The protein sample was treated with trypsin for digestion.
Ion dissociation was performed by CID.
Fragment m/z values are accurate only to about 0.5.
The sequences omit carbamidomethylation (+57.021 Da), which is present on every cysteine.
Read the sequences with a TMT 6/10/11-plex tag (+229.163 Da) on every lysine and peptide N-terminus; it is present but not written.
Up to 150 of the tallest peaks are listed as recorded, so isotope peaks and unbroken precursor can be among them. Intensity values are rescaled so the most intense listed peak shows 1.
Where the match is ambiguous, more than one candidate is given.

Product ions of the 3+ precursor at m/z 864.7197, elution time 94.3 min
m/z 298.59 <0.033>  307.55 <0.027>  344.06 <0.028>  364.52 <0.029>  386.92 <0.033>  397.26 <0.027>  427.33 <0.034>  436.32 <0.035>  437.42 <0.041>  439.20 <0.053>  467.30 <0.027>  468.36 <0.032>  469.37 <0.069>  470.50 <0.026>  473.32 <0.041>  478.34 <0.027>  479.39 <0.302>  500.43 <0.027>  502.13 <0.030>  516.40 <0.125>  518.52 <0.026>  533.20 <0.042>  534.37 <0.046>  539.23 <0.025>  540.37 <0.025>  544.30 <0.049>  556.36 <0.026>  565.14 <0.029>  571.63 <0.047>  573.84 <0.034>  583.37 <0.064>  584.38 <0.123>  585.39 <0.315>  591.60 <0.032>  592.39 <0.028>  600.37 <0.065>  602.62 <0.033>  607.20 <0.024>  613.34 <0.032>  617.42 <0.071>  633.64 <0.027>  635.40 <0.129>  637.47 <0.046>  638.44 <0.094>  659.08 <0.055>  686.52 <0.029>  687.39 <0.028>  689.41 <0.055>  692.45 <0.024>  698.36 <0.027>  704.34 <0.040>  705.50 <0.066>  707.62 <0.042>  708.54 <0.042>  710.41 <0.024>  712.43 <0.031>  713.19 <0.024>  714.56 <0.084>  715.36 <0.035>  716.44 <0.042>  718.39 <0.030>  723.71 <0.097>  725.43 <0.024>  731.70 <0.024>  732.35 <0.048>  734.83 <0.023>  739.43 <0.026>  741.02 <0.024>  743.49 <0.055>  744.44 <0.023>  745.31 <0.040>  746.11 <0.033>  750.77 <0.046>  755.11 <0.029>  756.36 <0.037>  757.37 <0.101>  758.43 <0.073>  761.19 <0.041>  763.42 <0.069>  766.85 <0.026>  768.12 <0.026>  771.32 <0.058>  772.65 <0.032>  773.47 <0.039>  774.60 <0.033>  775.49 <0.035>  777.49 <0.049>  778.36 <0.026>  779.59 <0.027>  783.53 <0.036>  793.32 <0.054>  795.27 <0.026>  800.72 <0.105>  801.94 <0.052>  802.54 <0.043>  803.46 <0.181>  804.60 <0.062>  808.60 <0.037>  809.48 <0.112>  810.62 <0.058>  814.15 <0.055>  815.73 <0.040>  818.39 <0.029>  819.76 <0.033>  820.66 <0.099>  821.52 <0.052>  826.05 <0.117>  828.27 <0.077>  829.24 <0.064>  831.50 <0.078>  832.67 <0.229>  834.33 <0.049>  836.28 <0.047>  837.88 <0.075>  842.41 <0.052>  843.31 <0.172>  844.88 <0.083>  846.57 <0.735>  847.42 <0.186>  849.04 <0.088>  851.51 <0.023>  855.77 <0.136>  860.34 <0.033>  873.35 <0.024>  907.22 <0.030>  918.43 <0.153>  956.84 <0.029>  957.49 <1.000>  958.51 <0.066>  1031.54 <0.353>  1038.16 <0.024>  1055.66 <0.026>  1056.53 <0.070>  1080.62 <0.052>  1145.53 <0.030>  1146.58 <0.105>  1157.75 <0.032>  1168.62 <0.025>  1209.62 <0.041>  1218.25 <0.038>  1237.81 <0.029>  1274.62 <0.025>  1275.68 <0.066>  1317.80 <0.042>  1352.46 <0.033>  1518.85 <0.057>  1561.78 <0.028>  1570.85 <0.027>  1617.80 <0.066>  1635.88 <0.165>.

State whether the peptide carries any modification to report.
The answer is no.

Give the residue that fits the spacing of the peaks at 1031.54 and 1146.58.
Peak-to-peak difference 115.04; matches aspartate (D), residue mass 115.03.

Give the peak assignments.
y4 (600.37); y5 +Y (763.42); y6 +P (860.34); y7 +P (957.49); y7²⁺ (479.39); y8 +V (1056.53); y11²⁺ +ECT (723.71); y12 +D (1561.78); b3 +GEQ (544.30); b4 +C (704.34); b5 +V (803.46); b6 +D (918.43); b7 +I (1031.54); b8 +D (1146.58); b9 +E (1275.68); b9²⁺ (638.44); b12 +CTV (1635.88); y6-NH3 (843.31); b12-H2O²⁺ (809.48); a3 or b7²⁺ (516.40); b5+i (804.60); y7+i (958.51)

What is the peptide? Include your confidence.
{"GEQCVDIDECTVPPYCHQR": "99%"}

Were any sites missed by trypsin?
No, none.

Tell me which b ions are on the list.
b3, b4, b5, b6, b7, b8, b9 and b12.

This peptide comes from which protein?
EGF-containing fibulin-like extracellular matrix protein 1 (Efemp1, Q8BPB5), residues 209 to 227.